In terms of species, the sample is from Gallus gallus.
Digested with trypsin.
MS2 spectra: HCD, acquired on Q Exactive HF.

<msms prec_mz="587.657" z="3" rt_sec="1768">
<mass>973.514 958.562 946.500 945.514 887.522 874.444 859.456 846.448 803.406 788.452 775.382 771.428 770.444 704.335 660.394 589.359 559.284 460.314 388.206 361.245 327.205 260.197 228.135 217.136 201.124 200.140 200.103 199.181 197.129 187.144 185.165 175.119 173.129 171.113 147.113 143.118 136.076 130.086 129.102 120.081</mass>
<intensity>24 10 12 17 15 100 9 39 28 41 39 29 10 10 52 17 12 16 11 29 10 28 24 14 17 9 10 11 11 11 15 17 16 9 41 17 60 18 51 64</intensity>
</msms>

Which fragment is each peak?
874.444 [b8], 120.081 [imm F], 660.394 [y6], 129.102 [y1-H2O], 788.452 [y7], 147.113 [y1], 846.448 [a8], 771.428 [y7-NH3], 361.245 [y3], 803.406 [b7], 260.197 [y2], 228.135 [int(VQ)], 973.514 [b9], 130.086 [y1-NH3], 143.118 [int(AV-CO)], 589.359 [y5], 945.514 [a9], 201.124 [int(VT)], 460.314 [y4], 173.129 [int(VT-CO)], 887.522 [y8], 559.284 [b5], 770.444 [y7-H2O], 200.103 [int(QA)], 958.562 [y9], 200.140 [int(VQ-CO)], 171.113 [int(AV)]

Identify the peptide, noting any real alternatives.
VSDRTPFAVQAEVTLK (high, 99%)

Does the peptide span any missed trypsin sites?
Missed cleavages: 1; C-terminal to R4.